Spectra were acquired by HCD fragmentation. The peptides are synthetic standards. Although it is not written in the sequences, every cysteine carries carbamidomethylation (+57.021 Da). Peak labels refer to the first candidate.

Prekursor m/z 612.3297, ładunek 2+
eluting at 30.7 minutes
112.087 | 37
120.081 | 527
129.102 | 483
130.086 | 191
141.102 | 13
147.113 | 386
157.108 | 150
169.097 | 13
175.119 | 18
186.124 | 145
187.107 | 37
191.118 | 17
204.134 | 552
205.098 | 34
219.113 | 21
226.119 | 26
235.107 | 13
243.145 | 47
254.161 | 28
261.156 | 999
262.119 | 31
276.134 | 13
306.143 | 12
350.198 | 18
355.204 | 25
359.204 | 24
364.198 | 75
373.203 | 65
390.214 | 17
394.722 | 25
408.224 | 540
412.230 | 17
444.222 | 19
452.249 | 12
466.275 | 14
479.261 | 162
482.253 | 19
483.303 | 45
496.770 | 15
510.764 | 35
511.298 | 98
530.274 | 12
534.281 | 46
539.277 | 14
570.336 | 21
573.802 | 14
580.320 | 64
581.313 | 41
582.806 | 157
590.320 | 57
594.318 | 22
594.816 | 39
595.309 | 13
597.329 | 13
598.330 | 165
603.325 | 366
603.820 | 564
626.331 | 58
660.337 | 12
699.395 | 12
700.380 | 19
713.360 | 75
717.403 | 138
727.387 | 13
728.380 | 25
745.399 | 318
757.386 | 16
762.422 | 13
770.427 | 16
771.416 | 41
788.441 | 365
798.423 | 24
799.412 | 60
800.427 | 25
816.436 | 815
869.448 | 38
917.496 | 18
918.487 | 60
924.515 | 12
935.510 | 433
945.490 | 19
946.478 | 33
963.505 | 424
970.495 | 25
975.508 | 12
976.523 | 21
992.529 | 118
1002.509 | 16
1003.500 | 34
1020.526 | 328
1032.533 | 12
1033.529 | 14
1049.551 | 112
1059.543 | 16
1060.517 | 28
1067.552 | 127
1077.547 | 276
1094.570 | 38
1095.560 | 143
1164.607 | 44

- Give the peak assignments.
  y1 at 147.113; y2 at 204.134; y3 at 261.156; y4 at 408.224; y5 at 479.261; y6 at 626.331; y7 at 713.360; y9 at 869.448; y10 at 970.495; y11 at 1067.552; y11^2+ at 534.281; b2 at 254.161; b4 at 412.230; b5 at 511.298; b6 at 598.330; b7 at 745.399; b7^2+ at 373.203; b8 at 816.436; b9 at 963.505; b9^2+ at 482.253; b10 at 1020.526; b10^2+ at 510.764; b11 at 1077.547; b11^2+ at 539.277; y1-H2O at 129.102; y1-NH3 at 130.086; y2-H2O at 186.124; y2-NH3 at 187.107; y3-H2O at 243.145; y4-H2O at 390.214; b6-H2O at 580.320; b7-H2O at 727.387; b7-H2O^2+ at 364.198; b8-H2O at 798.423; b8-NH3 at 799.412; b9-H2O at 945.490; b9-NH3 at 946.478; b10-H2O at 1002.509; b10-NH3 at 1003.500; b11-H2O at 1059.543; b11-NH3 at 1060.517; b11-H2O^2+ at 530.274; a5 at 483.303; a6 at 570.336; a7 at 717.403; a8 at 788.441; a9 at 935.510; a10 at 992.529; a11 at 1049.551; parent-H2O^2+ at 603.325; parent-NH3^2+ at 603.820; internal FA-CO at 191.118; internal FG at 205.098; internal FA at 219.113; internal SF at 235.107; internal FGG at 262.119; internal AFG at 276.134; internal SFA at 306.143; imm. R-NH3 at 112.087; imm. F at 120.081

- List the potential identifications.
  {"RPTGVSFAFGGK": "confident, 99%"}

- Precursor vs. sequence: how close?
  Error in ppm: -0.8 (calculated m/z 612.3302).

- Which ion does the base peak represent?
  m/z 261.156, ion y3, the last 3 residues (GGK), charge 1+.

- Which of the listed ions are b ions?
  b2, b4, b5, b6, b7, b8, b9, b10 and b11.

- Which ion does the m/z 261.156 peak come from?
  That's y3 at m/z 261.156, in other words the last 3 residues (GGK), charge 1+.